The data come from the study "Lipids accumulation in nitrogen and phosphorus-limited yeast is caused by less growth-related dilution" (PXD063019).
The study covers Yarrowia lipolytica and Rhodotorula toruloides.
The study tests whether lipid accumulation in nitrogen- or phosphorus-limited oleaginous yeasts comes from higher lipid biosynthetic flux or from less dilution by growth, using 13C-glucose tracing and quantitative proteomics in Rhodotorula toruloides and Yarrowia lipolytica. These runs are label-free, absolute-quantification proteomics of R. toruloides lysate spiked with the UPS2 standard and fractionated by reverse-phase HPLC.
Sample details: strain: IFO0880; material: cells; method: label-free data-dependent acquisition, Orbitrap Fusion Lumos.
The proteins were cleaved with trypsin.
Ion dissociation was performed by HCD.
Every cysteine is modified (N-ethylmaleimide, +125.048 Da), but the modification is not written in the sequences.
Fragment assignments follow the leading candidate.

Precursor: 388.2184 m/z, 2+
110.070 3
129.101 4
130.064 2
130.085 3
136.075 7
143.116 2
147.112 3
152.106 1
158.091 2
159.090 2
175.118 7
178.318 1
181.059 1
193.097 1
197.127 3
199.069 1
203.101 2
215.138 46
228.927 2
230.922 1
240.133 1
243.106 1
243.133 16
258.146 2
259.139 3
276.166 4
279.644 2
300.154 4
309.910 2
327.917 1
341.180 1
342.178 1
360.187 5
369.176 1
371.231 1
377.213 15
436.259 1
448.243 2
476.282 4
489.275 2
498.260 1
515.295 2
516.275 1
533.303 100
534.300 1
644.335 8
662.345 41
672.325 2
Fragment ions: y1-NH3 at 158.091, y1 at 175.118, int TT at 203.101, a2 at 215.138, b2 at 243.133, y5-H2O 2+ at 258.146, y2-NH3 at 259.139, y2 at 276.166, b3 at 300.154, y3-NH3 at 360.187, y3 at 377.213, y4 at 476.282, y5-H2O at 515.295, y5-NH3 at 516.275, y5 at 533.303, y6-H2O at 644.335, y6 at 662.345
Candidates:
1) LEGVTTR (prob. 99%)
Modified residues: none
Mass error: -1.7 ppm
Intensity explained: 82%
Bond coverage: 6 of 6
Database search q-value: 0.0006
Observed mass: 774.422 Da
Order taken from the database: none